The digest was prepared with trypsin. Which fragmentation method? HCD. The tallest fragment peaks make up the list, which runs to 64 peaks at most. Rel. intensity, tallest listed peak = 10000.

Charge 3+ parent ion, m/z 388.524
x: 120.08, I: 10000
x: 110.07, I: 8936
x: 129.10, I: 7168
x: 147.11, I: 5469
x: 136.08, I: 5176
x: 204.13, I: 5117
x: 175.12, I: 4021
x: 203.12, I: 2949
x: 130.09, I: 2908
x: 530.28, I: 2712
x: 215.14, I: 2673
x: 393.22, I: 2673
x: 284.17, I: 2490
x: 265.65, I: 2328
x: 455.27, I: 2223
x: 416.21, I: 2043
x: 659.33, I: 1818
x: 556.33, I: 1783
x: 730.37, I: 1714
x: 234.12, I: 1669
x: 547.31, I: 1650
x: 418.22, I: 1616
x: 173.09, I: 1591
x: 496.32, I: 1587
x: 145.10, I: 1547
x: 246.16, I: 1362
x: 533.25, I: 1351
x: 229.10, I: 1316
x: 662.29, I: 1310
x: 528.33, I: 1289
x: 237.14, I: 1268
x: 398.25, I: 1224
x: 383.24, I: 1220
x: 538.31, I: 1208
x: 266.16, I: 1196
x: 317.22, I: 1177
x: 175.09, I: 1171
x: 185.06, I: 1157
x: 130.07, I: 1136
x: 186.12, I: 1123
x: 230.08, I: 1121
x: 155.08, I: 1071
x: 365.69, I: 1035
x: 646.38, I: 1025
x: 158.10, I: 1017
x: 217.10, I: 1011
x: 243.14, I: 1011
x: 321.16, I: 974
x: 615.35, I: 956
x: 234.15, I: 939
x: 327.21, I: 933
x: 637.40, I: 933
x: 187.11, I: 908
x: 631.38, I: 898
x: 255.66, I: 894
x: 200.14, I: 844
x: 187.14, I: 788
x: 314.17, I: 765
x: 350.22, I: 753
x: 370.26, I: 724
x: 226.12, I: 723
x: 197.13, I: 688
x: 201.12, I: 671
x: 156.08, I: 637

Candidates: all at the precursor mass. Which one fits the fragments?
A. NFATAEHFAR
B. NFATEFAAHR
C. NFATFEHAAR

A = NFATAEHFAR. Matched b and y ions stand at 9 for A, 4 for B and 5 for C.

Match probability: 0.99
Interpreted peaks: 110.07 immonium H, 120.08 immonium F, 175.12 y1, 246.16 y2, 265.65 y4 2+, 321.16 y5-H2O 2+, 365.69 y6 2+, 393.22 y3, 416.21 y7 2+, 530.28 y4, 659.33 y5, 730.37 y6
Probable second peptide in the scan: RGLAGTILVHK, 3+, precursor 388.91. Ions: 147.11 y1, 284.17 y2, 327.21 b3, 383.24 y3, 398.25 b4, 455.27 b5, 496.32 y4